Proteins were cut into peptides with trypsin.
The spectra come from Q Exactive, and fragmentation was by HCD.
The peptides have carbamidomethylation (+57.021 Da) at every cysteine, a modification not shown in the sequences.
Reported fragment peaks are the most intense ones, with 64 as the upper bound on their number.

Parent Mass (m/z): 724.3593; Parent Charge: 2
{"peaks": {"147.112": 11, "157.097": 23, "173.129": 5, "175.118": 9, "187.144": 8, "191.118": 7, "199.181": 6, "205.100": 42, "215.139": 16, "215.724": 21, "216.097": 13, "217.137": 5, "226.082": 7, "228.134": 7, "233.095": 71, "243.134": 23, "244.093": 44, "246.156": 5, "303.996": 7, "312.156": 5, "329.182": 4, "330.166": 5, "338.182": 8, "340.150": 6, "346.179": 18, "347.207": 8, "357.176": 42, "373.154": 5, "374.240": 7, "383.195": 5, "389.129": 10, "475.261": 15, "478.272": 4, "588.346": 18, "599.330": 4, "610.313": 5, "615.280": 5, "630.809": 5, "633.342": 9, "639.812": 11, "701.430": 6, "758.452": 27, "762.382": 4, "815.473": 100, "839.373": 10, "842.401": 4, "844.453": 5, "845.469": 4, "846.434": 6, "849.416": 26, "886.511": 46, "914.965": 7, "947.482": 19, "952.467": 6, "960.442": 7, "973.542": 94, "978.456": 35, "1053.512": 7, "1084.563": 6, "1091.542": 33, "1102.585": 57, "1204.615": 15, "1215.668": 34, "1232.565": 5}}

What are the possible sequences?
1. NELLESEMQNLK (firm)

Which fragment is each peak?
147.112 y1
216.097 a2
226.082 b2-18
244.093 b2
312.156 internal LES-18
329.182 a3
330.166 internal LES
340.150 b3-17
357.176 b3
374.240 y3
633.342 y5
762.382 y6
849.416 y7
960.442 y8-18
978.456 y8
1091.542 y9
1204.615 y10
Probable second peptide in the scan: TMLESAGGLIQTAR, 2+, precursor 724.38. Ions: y1 175.118, b2 233.095, y2 246.156, b3 346.179, y3 347.207, y4 475.261, y5 588.346, y6 701.430, y7 758.452, y8 815.473, y9 886.511, y10 973.542, y11 1102.585, y12 1215.668